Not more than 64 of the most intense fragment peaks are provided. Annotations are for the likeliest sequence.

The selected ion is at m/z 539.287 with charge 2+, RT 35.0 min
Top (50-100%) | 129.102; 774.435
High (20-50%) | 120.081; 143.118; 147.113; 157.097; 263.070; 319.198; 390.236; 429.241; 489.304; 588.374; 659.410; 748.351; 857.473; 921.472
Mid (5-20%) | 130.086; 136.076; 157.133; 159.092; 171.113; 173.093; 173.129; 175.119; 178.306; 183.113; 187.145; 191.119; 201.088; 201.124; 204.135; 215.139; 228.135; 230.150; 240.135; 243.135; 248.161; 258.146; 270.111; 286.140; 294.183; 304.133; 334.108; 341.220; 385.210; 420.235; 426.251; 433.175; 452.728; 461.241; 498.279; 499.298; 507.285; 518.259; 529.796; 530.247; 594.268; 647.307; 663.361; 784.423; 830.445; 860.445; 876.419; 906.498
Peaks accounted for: y1 +K 147.11, y2 +T 248.16, y3 +A 319.20, y4 +A 390.24, y5 +V 489.30, y6 +V 588.37, y7 +A 659.41, y8 +D 774.44, y9 +M[Oxidation] 921.47, y9++ 461.24, b2 +GV 157.10, b3 +M[Oxidation] 304.13, y1-NH3 130.09, y2-H2O 230.15, y9-CH4SO 857.47, y9-CH4SO++ 429.24, y9-NH3++ 452.73, b3-CH4SO 240.14, a2 129.10, prec-CH4SO++ 507.29, internal-AV-CO 143.12, internal-AV 171.11, internal-AT 173.09, internal-M[Oxidation]D 263.07, internal-DAV 286.14, internal-M[Oxidation]DA 334.11, internal-AVVA 341.22, internal-DAVV 385.21, internal-VM[Oxidation]DA 433.18
Best candidate: GVM[Oxidation]DAVVAATK
Estimated probability: 0.99
Modifications: oxidation on M3; Calculated mass: 1076.5536 Da; Share of listed intensity explained: 71%; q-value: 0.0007; Precursor neutral mass: 1076.559 Da

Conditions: Protein digestion was performed with trypsin. Instrument used: Orbitrap Fusion Lumos.